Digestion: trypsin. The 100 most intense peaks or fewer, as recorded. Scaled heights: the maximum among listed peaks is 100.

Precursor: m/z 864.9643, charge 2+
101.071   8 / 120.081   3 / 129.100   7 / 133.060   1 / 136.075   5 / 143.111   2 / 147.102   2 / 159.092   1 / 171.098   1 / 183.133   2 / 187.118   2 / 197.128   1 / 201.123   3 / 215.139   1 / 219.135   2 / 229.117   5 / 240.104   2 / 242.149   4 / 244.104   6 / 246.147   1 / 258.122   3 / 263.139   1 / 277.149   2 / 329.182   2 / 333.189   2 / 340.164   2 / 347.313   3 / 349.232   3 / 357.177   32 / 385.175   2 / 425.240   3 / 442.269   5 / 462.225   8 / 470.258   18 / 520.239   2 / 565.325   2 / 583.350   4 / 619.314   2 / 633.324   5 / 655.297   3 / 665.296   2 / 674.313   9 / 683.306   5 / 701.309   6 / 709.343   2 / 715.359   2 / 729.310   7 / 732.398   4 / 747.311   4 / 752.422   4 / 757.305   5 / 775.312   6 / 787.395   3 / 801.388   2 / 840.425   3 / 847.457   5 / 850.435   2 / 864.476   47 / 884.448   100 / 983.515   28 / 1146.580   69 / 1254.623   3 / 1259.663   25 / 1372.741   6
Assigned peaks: 333.19 -> y_3 +TGR; 462.23 -> y_4 +E; 674.31 -> y_6 +PD; 787.40 -> y_7 +L; 884.45 -> y_8 +P; 983.52 -> y_9 +V; 1146.58 -> y_10 +Y; 1259.66 -> y_11 +I; 1372.74 -> y_12 +L; 229.12 -> b_2 +LD; 357.18 -> b_3 +Q; 470.26 -> b_4 +L; 583.35 -> b_5 +I; 565.33 -> b_5-H2O; 201.12 -> a_2; 329.18 -> a_3; 442.27 -> a_4; 197.13 -> int. VP; 242.15 -> int. QL; 263.14 -> int. YV; 101.07 -> immonium Q; 136.08 -> immonium Y
Best hit: LDQLIYVPLPDETGR
Probability correct: 99%
Formula: C78H125N19O25
Mass error: +2.7 ppm
Intensity explained: 67%
Precursor neutral mass: 1727.914 Da